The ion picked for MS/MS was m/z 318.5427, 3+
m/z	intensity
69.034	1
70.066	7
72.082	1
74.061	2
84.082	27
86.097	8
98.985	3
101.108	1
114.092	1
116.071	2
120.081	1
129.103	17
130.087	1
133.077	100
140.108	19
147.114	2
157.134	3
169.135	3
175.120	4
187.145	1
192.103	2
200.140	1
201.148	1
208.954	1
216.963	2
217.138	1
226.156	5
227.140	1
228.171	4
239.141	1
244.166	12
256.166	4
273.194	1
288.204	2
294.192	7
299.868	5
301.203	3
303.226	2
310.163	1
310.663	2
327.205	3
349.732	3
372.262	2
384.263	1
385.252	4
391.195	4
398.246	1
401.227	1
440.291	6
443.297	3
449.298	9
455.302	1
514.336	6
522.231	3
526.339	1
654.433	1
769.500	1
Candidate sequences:
1) K(prop)AK(prop)AAKPK (75%)
2) (prop)-KAK(prop)AAKPK (15%)
The site of the modification is ambiguous.
Protein: Histone H1.4 (H1-4, P10412)
Fragment ions (first sequence):
m/z 70.07: imm(P)
m/z 74.06: y1++
m/z 84.08: imm(K-NH3)
m/z 101.11: imm(K)
m/z 129.10: y1-H2O
m/z 130.09: y1-NH3
m/z 147.11: y1
m/z 157.13: a1
m/z 226.16: y2-H2O
m/z 227.14: y2-NH3
m/z 228.17: a2
m/z 239.14: b2-NH3
m/z 244.17: y2
m/z 256.17: b2
m/z 349.73: y6++
m/z 372.26: y3
m/z 385.25: y7++
m/z 440.29: b3
m/z 443.30: y4
m/z 514.34: y5
m/z 769.50: y7

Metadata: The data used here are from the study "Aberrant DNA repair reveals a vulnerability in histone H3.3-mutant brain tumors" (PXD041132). The analysed material came from Homo sapiens. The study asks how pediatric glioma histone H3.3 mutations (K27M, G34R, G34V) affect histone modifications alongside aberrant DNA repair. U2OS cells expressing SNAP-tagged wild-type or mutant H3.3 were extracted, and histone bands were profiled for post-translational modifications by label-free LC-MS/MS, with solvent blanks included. Conditions of this sample: strain: U2OS; material: cells (histone gel bands from total extract). The digestion used trypsin. Instrument: Q Exactive HF; fragmentation: HCD.